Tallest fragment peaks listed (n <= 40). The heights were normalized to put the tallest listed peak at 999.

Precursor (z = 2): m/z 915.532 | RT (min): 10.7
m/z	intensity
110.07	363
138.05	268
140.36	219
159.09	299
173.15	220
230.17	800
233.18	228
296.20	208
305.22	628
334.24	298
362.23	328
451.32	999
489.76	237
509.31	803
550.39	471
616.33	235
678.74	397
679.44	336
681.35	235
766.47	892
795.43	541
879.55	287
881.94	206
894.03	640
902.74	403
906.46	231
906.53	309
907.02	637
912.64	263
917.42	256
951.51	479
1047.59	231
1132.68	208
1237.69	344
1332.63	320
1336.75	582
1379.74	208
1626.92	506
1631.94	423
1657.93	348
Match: [TMTpro]-GFGDR[Deamidated]LLSEVK[TMTpro]
Assignment confidence: 90%
Modifications: a TMTpro tag on the N-terminus, citrullination on R5 and a TMTpro tag on K11 | Molecular formula: C70[13C]14H138N16[15N]4O24 | Monoisotopic mass: 1829.0544 Da | Cleavages seen: 8 of 10
Peak identities: 451.32 y1, 550.39 y2, 679.44 y3, 766.47 y4, 879.55 y5, 362.23 b1, 509.31 b2, 681.35 b4, 951.51 b6, 1379.74 b10, 1132.68 y7-NH3, 1047.59 b7-NH3, 334.24 a1, 906.53 precursor-H2O 2+, 907.02 precursor-NH3 2+

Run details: The specimen is from Homo sapiens. Digest: trypsin. Fragmentation: HCD; instrument: Orbitrap Astral.